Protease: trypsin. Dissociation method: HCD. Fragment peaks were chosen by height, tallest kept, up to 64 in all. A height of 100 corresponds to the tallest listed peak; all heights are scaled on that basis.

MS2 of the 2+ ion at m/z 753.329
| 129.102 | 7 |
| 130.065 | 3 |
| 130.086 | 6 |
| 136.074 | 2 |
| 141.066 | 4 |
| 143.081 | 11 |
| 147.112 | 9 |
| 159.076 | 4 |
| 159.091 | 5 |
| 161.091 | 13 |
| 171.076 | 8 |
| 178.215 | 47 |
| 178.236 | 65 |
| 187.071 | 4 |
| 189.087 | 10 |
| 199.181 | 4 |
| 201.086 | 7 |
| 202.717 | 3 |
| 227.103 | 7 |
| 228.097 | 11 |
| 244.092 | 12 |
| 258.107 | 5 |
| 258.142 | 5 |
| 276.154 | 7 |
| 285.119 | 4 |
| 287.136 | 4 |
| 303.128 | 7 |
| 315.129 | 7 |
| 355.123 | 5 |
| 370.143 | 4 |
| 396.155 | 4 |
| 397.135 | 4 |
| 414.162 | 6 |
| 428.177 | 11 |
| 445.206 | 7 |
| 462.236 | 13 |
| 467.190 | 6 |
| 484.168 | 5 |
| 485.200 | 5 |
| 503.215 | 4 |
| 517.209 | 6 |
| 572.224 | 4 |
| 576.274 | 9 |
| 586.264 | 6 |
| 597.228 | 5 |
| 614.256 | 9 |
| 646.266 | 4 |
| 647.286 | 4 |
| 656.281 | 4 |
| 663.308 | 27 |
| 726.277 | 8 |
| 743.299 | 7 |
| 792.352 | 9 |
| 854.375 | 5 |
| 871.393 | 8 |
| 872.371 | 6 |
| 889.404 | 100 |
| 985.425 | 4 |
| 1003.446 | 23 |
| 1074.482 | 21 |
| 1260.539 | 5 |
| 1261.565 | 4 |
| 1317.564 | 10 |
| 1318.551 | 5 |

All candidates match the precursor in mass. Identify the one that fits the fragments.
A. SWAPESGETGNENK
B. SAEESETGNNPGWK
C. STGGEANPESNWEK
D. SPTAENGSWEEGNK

It is C, STGGEANPESNWEK. Totals of matched b and y ions: 1 for A, 2 for B, 15 for C and 1 for D.

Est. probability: 99%
Interpreted peaks: 129.102 (y1-H2O) | 130.086 (y1-NH3) | 141.066 (int(TG-H2O)) | 147.112 (y1) | 159.076 (int(TG)) | 159.091 (imm. W) | 161.091 (a2) | 171.076 (b2-H2O) | 187.071 (int(GE)) | 189.087 (b2) | 201.086 (int(EA)) | 227.103 (int(PE)) | 228.097 (b3-H2O) | 244.092 (int(GGE)) | 258.107 (int(GEA)) | 258.142 (y2-H2O) | 276.154 (y2) | 285.119 (b4-H2O) | 303.128 (b4) | 315.129 (int(EAN)) | 414.162 (b5-H2O) | 428.177 (int(NPES)) | 445.206 (y7^2+) | 462.236 (y3) | 485.200 (b6-H2O) | 503.215 (b6) | 576.274 (y4) | 614.256 (int(PESNW)) | 663.308 (y5) | 743.299 (int(PESNWE)) | 792.352 (y6) | 871.393 (y7-H2O) | 872.371 (y7-NH3) | 889.404 (y7) | 985.425 (y8-H2O) | 1003.446 (y8) | 1074.482 (y9) | 1260.539 (y11) | 1317.564 (y12)